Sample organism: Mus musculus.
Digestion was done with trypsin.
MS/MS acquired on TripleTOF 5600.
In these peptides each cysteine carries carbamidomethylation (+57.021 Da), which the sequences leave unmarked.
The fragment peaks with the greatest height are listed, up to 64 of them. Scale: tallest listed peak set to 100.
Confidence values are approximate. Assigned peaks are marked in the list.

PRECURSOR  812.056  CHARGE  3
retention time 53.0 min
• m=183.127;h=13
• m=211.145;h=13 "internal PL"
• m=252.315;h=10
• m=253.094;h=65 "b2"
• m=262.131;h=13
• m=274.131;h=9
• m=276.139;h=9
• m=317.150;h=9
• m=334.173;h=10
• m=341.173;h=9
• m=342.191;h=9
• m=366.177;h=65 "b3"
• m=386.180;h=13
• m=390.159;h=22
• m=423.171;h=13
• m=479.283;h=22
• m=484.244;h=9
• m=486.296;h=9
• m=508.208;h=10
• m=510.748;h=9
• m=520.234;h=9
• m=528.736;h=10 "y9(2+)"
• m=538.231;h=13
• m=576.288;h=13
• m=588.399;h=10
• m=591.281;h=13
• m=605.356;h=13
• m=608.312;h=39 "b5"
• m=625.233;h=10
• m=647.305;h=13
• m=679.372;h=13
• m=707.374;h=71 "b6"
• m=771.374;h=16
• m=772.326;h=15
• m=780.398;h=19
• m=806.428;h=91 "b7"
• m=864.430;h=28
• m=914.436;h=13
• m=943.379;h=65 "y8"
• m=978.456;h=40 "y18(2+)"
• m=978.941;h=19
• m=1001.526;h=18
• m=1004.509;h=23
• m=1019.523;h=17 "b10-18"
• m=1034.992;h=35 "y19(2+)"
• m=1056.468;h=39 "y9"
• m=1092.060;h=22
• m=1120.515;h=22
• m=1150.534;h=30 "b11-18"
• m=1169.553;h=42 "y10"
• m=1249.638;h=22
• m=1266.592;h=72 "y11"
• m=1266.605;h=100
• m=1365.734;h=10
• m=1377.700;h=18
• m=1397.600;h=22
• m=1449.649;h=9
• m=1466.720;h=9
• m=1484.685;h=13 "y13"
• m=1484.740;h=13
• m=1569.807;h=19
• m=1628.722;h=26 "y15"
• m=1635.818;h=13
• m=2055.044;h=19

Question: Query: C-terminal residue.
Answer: K = lysine.

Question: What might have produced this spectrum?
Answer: DHIIEVVGSSMPLIGDHQDEDK [99%]

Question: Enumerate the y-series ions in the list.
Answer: y8, y9, y10, y11, y13, y15, y18 and y19.

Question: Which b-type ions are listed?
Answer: b2, b3, b5, b6 and b7.

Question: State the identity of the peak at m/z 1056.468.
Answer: What appears at m/z 1056.468 is y9, namely the last 9 residues (IGDHQDEDK), charge 1+.